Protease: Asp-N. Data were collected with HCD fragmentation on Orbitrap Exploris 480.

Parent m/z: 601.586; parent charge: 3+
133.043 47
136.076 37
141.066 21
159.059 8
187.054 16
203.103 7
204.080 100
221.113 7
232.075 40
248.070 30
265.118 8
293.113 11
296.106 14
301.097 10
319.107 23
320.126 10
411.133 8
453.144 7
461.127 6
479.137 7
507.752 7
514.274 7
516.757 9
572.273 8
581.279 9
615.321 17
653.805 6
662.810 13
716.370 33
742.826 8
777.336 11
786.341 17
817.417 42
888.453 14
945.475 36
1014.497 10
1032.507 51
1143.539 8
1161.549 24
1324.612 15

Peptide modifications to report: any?
Yes. Modification list: carbamidomethylation on C1 and carbamidomethylation on C4.

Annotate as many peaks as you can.
221.11: y2 +TT
514.27: y4 +RH
615.32: y5 +T
716.37: y6 +T
817.42: y7 +T
888.45: y8 +A
945.48: y9 +G
1032.51: y10 +S
516.76: y10 2+
1161.55: y11 +E
581.28: y11 2+
1324.61: y12 +Y
662.81: y12 2+
742.83: y13 2+ +C(cam)
786.34: y14 2+ +S
232.08: b2 +C(cam)A
319.11: b3 +S
479.14: b4 +C(cam)
203.10: y2-H2O
1014.50: y10-H2O
507.75: y10-H2O 2+
1143.54: y11-H2O
572.27: y11-H2O 2+
653.81: y12-H2O 2+
777.34: y14-H2O 2+
301.10: b3-H2O
461.13: b4-H2O
133.04: a1
204.08: a2
248.07: internal SC(cam)
265.12: internal YE-CO
293.11: internal YE
411.13: internal SC(cam)Y
453.14: internal C(cam)YE
136.08: immonium Y

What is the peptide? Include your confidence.
- C(cam)ASC(cam)YESGATTTRHTT [99%]

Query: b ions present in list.
b2, b3 and b4.

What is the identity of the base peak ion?
The signal at m/z 204.080 corresponds to a2, namely the first 2 residues (CA), charge 1+, minus CO.

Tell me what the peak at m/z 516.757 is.
Peak m/z 516.757 -> y10 2+: the last 10 residues (SGATTTRHTT), charge 2+.

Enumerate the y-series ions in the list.
y2, y4, y5, y6, y7, y8, y9, y10, y11, y12, y13 and y14.